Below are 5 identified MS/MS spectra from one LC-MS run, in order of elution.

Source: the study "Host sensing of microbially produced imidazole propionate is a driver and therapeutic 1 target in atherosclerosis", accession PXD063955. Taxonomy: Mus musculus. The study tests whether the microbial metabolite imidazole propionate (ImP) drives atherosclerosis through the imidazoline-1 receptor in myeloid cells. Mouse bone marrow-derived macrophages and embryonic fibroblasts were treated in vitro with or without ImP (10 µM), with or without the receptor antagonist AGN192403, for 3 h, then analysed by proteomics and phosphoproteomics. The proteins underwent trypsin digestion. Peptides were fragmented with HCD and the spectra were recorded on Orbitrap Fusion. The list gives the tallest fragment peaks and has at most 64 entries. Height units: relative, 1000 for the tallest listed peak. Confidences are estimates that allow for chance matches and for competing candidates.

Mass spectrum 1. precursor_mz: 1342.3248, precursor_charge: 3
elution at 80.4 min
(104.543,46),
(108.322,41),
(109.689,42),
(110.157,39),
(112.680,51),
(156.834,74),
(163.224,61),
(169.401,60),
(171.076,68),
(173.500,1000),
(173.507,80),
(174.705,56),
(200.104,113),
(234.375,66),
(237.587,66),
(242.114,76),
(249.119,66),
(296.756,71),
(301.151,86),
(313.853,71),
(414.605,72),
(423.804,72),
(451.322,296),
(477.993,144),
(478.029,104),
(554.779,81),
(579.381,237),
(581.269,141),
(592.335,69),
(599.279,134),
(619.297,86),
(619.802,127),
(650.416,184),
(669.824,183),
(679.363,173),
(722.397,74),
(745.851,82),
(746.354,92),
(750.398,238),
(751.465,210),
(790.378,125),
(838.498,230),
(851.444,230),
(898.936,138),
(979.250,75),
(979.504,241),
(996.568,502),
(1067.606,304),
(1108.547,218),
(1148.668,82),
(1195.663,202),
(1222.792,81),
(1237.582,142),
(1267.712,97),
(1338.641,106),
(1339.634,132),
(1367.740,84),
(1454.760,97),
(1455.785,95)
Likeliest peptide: (tmtpro)-GETSATQEETSTAQAGTSTAQAGTSTAQAGTSTAQK(tmtpro)
Chance of being right: 0.99
Lower-ranked matches: none
Calculated mass: 4023.9602 Da
Mass error: -1.9 ppm
Protein's organism: Mus musculus
Order not fixed by the main ion series: G1-S4, S11-S25, T26-A27, G30-T31
Fragment annotation:
(104.543,46) none,
(108.322,41) none,
(109.689,42) none,
(110.157,39) none,
(112.680,51) none,
(156.834,74) none,
(163.224,61) none,
(169.401,60) none,
(171.076,68) none,
(173.500,1000) none,
(173.507,80) none,
(174.705,56) none,
(200.104,113) internal AQ,
(234.375,66) none,
(237.587,66) none,
(242.114,76) none,
(249.119,66) none,
(296.756,71) none,
(301.151,86) internal ATQ,
(313.853,71) none,
(414.605,72) none,
(423.804,72) none,
(451.322,296) y1,
(477.993,144) none,
(478.029,104) none,
(554.779,81) none,
(579.381,237) y2,
(581.269,141) none,
(592.335,69) none,
(599.279,134) none,
(619.297,86) none,
(619.802,127) none,
(650.416,184) y3,
(669.824,183) none,
(679.363,173) b4,
(722.397,74) none,
(745.851,82) none,
(746.354,92) none,
(750.398,238) b5,
(751.465,210) y4,
(790.378,125) none,
(838.498,230) y5,
(851.444,230) b6,
(898.936,138) none,
(979.250,75) none,
(979.504,241) b7,
(996.568,502) y7,
(1067.606,304) y8,
(1108.547,218) b8,
(1148.668,82) none,
(1195.663,202) y9,
(1222.792,81) none,
(1237.582,142) b9,
(1267.712,97) none,
(1338.641,106) b10,
(1339.634,132) b10 isotope,
(1367.740,84) y11,
(1454.760,97) none,
(1455.785,95) none

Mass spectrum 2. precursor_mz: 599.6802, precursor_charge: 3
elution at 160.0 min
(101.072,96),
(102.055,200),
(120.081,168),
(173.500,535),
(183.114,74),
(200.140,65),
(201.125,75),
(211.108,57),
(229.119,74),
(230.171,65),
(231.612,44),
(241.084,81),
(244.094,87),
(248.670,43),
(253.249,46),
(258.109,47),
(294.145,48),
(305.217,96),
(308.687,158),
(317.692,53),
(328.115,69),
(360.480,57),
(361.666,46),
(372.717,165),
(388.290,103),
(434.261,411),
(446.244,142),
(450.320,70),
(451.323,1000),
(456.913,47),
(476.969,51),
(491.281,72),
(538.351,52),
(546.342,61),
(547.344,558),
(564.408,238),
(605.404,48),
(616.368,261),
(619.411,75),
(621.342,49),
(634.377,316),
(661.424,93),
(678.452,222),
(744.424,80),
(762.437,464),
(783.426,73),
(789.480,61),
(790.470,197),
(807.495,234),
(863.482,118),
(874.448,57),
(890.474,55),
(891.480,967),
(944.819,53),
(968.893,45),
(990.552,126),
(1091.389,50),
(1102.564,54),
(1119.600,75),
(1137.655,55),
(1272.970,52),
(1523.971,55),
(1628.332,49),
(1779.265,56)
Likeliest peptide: (tmtpro)-ELSQEVENLK(tmtpro)
Chance of being right: 0.99
Lower-ranked matches: none
Calculated mass: 1796.0177 Da
Mass error: +0.6 ppm
Protein's organism: Mus musculus
Order not fixed by the main ion series: none
Fragment annotation:
(101.072,96) Q immonium,
(102.055,200) E immonium,
(120.081,168) none,
(173.500,535) none,
(183.114,74) internal LS-18,
(200.140,65) none,
(201.125,75) internal LS,
(211.108,57) internal EV-18,
(229.119,74) internal EV,
(230.171,65) none,
(231.612,44) none,
(241.084,81) none,
(244.094,87) internal EN,
(248.670,43) none,
(253.249,46) none,
(258.109,47) internal QE,
(294.145,48) none,
(305.217,96) cleaved tag,
(308.687,158) none,
(317.692,53) none,
(328.115,69) none,
(360.480,57) none,
(361.666,46) none,
(372.717,165) none,
(388.290,103) none,
(434.261,411) b1,
(446.244,142) none,
(450.320,70) none,
(451.323,1000) y1,
(456.913,47) none,
(476.969,51) none,
(491.281,72) none,
(538.351,52) none,
(546.342,61) none,
(547.344,558) b2,
(564.408,238) y2,
(605.404,48) none,
(616.368,261) b3-18,
(619.411,75) none,
(621.342,49) none,
(634.377,316) b3,
(661.424,93) y3-17,
(678.452,222) y3,
(744.424,80) b4-18,
(762.437,464) b4,
(783.426,73) none,
(789.480,61) y4-18,
(790.470,197) y4-17,
(807.495,234) y4,
(863.482,118) a5,
(874.448,57) b5-17,
(890.474,55) none,
(891.480,967) b5,
(944.819,53) none,
(968.893,45) none,
(990.552,126) b6,
(1091.389,50) none,
(1102.564,54) b7-17,
(1119.600,75) b7,
(1137.655,55) none,
(1272.970,52) none,
(1523.971,55) none,
(1628.332,49) none,
(1779.265,56) none

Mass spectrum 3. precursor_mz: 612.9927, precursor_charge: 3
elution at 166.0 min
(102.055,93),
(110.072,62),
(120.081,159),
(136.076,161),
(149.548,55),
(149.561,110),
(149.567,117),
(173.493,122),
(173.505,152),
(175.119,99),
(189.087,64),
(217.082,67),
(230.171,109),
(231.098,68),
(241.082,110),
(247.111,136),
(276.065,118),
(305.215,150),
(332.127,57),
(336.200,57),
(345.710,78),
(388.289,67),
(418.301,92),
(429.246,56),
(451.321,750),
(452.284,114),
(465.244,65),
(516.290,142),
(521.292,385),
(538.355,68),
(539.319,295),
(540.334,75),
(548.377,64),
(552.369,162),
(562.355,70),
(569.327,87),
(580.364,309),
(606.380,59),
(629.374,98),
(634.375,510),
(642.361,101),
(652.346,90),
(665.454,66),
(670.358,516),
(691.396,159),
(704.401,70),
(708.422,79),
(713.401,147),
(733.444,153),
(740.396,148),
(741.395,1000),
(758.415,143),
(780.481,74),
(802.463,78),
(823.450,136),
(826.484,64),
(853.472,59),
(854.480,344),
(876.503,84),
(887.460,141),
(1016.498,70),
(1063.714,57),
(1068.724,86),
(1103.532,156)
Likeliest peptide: (tmtpro)-FSMALC(cam)DQEK(tmtpro)
Chance of being right: 0.90
Lower-ranked matches: none
Calculated mass: 1835.9407 Da
Mass error: +8.5 ppm
Protein's organism: Mus musculus
Order not fixed by the main ion series: none
Fragment annotation:
(102.055,93) E immonium,
(110.072,62) none,
(120.081,159) F immonium,
(136.076,161) none,
(149.548,55) none,
(149.561,110) none,
(149.567,117) none,
(173.493,122) none,
(173.505,152) none,
(175.119,99) none,
(189.087,64) none,
(217.082,67) none,
(230.171,109) none,
(231.098,68) none,
(241.082,110) none,
(247.111,136) none,
(276.065,118) internal C(cam)D,
(305.215,150) cleaved tag,
(332.127,57) none,
(336.200,57) none,
(345.710,78) y3-18^2,
(388.289,67) none,
(418.301,92) none,
(429.246,56) none,
(451.321,750) y1,
(452.284,114) b1,
(465.244,65) none,
(516.290,142) none,
(521.292,385) none,
(538.355,68) none,
(539.319,295) b2,
(540.334,75) none,
(548.377,64) none,
(552.369,162) none,
(562.355,70) y2-18,
(569.327,87) none,
(580.364,309) y2,
(606.380,59) none,
(629.374,98) none,
(634.375,510) none,
(642.361,101) a3,
(652.346,90) b3-18,
(665.454,66) none,
(670.358,516) b3,
(691.396,159) y3-17,
(704.401,70) none,
(708.422,79) y3,
(713.401,147) a4,
(733.444,153) none,
(740.396,148) none,
(741.395,1000) b4,
(758.415,143) none,
(780.481,74) none,
(802.463,78) none,
(823.450,136) y4,
(826.484,64) a5,
(853.472,59) none,
(854.480,344) b5,
(876.503,84) none,
(887.460,141) none,
(1016.498,70) none,
(1063.714,57) none,
(1068.724,86) none,
(1103.532,156) none

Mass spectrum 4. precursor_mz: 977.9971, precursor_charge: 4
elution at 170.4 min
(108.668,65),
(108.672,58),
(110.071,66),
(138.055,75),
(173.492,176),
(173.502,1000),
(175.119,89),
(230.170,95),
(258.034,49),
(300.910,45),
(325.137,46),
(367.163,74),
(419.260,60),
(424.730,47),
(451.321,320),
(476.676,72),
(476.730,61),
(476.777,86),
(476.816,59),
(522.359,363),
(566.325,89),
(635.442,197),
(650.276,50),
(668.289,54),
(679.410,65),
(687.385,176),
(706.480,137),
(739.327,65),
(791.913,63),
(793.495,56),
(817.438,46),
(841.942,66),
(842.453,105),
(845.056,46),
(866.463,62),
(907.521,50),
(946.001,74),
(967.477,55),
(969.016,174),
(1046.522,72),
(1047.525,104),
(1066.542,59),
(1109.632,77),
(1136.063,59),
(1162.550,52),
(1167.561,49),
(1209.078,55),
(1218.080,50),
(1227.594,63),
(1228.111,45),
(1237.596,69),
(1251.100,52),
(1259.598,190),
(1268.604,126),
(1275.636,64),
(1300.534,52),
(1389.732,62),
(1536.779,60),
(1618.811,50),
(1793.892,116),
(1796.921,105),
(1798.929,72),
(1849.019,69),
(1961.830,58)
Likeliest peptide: (tmtpro)-ALETM(ox)AEQTTDVVHSPSTDTTPGPDTEAALAK(tmtpro)
Chance of being right: 0.90
Lower-ranked matches: none
Calculated mass: 3907.9494 Da
Mass error: +2.5 ppm
Protein's organism: Mus musculus
Order not fixed by the main ion series: A1-M5, A6-E7, Q8-S15, P16-D19, P22-A28
Fragment annotation:
(108.668,65) none,
(108.672,58) none,
(110.071,66) H immonium,
(138.055,75) none,
(173.492,176) none,
(173.502,1000) none,
(175.119,89) none,
(230.170,95) none,
(258.034,49) none,
(300.910,45) none,
(325.137,46) none,
(367.163,74) internal PGPD,
(419.260,60) none,
(424.730,47) none,
(451.321,320) y1,
(476.676,72) none,
(476.730,61) none,
(476.777,86) none,
(476.816,59) none,
(522.359,363) y2,
(566.325,89) none,
(635.442,197) y3,
(650.276,50) none,
(668.289,54) none,
(679.410,65) none,
(687.385,176) y11^2,
(706.480,137) y4,
(739.327,65) none,
(791.913,63) none,
(793.495,56) none,
(817.438,46) none,
(841.942,66) none,
(842.453,105) none,
(845.056,46) none,
(866.463,62) b5,
(907.521,50) none,
(946.001,74) none,
(967.477,55) b15^2,
(969.016,174) none,
(1046.522,72) none,
(1047.525,104) none,
(1066.542,59) b7,
(1109.632,77) none,
(1136.063,59) none,
(1162.550,52) none,
(1167.561,49) b19^2,
(1209.078,55) b20-18^2,
(1218.080,50) b20^2,
(1227.594,63) none,
(1228.111,45) none,
(1237.596,69) none,
(1251.100,52) none,
(1259.598,190) b21-18^2,
(1268.604,126) b21^2,
(1275.636,64) none,
(1300.534,52) none,
(1389.732,62) none,
(1536.779,60) none,
(1618.811,50) none,
(1793.892,116) none,
(1796.921,105) none,
(1798.929,72) none,
(1849.019,69) none,
(1961.830,58) none

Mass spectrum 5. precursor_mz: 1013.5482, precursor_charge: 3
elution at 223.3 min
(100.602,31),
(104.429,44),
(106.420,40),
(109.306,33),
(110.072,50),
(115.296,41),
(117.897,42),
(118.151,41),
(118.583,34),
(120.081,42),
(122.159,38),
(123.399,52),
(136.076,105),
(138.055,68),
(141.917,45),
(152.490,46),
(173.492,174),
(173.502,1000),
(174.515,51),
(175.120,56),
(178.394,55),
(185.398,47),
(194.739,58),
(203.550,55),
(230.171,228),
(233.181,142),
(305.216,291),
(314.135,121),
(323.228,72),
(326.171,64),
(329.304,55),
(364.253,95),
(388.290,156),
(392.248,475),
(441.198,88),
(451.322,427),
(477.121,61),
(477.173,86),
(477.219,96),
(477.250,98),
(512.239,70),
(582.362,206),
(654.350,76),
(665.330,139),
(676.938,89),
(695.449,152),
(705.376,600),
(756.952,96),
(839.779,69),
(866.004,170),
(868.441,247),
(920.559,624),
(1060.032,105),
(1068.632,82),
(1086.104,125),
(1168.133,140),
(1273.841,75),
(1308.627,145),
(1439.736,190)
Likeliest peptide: (tmtpro)-SPTDYPVEDAFC(cam)K(tmtpro)PQLMK(tmtpro)
Chance of being right: 0.99
Lower-ranked matches: none
Calculated mass: 3037.6075 Da
Mass error: +5.0 ppm
Protein's organism: Mus musculus
Order not fixed by the main ion series: P2-D4, P6-D9, A10-F11, P14-Q15
Fragment annotation:
(100.602,31) none,
(104.429,44) none,
(106.420,40) none,
(109.306,33) none,
(110.072,50) none,
(115.296,41) none,
(117.897,42) none,
(118.151,41) none,
(118.583,34) none,
(120.081,42) F immonium,
(122.159,38) none,
(123.399,52) none,
(136.076,105) Y immonium,
(138.055,68) none,
(141.917,45) none,
(152.490,46) none,
(173.492,174) none,
(173.502,1000) none,
(174.515,51) none,
(175.120,56) none,
(178.394,55) none,
(185.398,47) none,
(194.739,58) none,
(203.550,55) none,
(230.171,228) none,
(233.181,142) none,
(305.216,291) cleaved tag,
(314.135,121) internal PTD,
(323.228,72) none,
(326.171,64) internal PVE,
(329.304,55) none,
(364.253,95) a1,
(388.290,156) none,
(392.248,475) b1,
(441.198,88) internal PVED,
(451.322,427) y1,
(477.121,61) none,
(477.173,86) none,
(477.219,96) none,
(477.250,98) none,
(512.239,70) internal PVEDA,
(582.362,206) y2,
(654.350,76) none,
(665.330,139) none,
(676.938,89) y6^2,
(695.449,152) y3,
(705.376,600) b4,
(756.952,96) y7^2,
(839.779,69) none,
(866.004,170) y9^2,
(868.441,247) b5,
(920.559,624) y5,
(1060.032,105) b13^2,
(1068.632,82) none,
(1086.104,125) y13^2,
(1168.133,140) none,
(1273.841,75) none,
(1308.627,145) b9,
(1439.736,190) none